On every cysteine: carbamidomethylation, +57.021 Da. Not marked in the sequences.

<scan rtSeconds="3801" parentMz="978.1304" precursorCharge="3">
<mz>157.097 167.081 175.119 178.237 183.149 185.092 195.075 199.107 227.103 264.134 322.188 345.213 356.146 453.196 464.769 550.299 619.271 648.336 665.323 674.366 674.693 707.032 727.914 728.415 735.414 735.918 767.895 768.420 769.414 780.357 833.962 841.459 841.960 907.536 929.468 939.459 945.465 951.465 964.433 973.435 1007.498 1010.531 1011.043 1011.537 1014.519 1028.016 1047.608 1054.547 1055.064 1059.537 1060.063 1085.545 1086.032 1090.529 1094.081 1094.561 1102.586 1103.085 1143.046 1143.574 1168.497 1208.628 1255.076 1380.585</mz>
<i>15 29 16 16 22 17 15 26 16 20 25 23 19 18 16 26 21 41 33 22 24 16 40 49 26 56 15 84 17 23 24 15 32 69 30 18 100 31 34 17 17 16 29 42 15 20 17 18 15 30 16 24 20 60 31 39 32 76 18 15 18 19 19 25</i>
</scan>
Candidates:
1. VARPQILEPRPQS(+79.97)PDLCDDDVEFR (90%)
PTMs: phosphorylation on S13
Elemental formula: C122H195N36O44PS
Explained intensity: 32%
Cleavages seen: 9 of 23
Precursor neutral mass: 2931.369 Da
Fragment matches:
m/z 175.119: y1
m/z 322.188: y2
m/z 550.299: y4
m/z 665.323: y5
m/z 780.357: y6
m/z 1168.497: y9
m/z 1380.585: y11
m/z 1255.076: y20(2+)
m/z 907.536: b8
m/z 964.433: y16-H3PO4(2+)
m/z 727.914: b13-H3PO4(2+)
m/z 767.895: b13-H2O(2+)
m/z 833.962: b15-H3PO4(2+)
m/z 1028.016: b18-H3PO4(2+)
m/z 1085.545: b19-H3PO4(2+)
m/z 1143.046: b20-H3PO4(2+)
m/z 945.465: prec-H3PO4(3+)
m/z 728.415: b13-H3PO4(2+) M+1

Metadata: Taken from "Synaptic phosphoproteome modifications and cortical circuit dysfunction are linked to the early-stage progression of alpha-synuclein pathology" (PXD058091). The sample material stems from Mus musculus. enzyme=trypsin. Spectra from Orbitrap Fusion Lumos, fragmentation method HCD.